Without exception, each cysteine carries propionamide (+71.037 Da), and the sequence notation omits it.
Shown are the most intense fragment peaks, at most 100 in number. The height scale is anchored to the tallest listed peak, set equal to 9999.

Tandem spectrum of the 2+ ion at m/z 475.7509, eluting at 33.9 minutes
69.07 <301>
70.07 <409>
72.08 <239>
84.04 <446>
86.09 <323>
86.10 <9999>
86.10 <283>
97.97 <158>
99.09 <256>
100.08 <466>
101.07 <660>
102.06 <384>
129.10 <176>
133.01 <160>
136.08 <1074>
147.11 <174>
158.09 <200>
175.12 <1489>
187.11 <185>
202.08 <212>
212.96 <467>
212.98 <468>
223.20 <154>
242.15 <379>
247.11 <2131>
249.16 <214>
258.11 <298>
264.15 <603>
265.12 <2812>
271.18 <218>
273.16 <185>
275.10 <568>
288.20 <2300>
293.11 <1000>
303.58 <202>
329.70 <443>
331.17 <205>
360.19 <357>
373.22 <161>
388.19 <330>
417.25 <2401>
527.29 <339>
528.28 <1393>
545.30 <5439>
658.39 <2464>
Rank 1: EYIQELR
Assignment confidence: 99%
Chemical formula: C42H67N11O14; Monoisotopic mass: 949.4869 Da; Error: +0.4 ppm; Matched intensity: 82%; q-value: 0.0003; Protein's organism: Bos taurus; Residues the ladder does not order: E1-Y2
Ions assigned: 84.04 (Imm-E-H2O); 86.10 (Imm-L/I); 101.07 (Imm-Q); 102.06 (a1); 136.08 (Imm-Y); 158.09 (y1-NH3); 175.12 (y1); 242.15 (int. IQ); 258.11 (int. QE); 264.15 (y4-H2O²⁺); 265.12 (a2); 271.18 (y2-NH3); 273.16 (y4²⁺); 275.10 (b2-H2O); 288.20 (y2); 293.11 (b2); 329.70 (y5²⁺); 388.19 (b3-H2O); 417.25 (y3); 527.29 (y4-H2O); 528.28 (y4-NH3); 545.30 (y4); 658.39 (y5)

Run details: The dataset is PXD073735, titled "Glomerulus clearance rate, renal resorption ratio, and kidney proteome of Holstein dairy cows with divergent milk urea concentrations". Sample from Bos taurus. The sample: strain: German Holstein; material: kidney cortex and medulla; medium: total mixed ration, 15% crude protein. The protease used was trypsin. Note that the instrument was Q Exactive HF.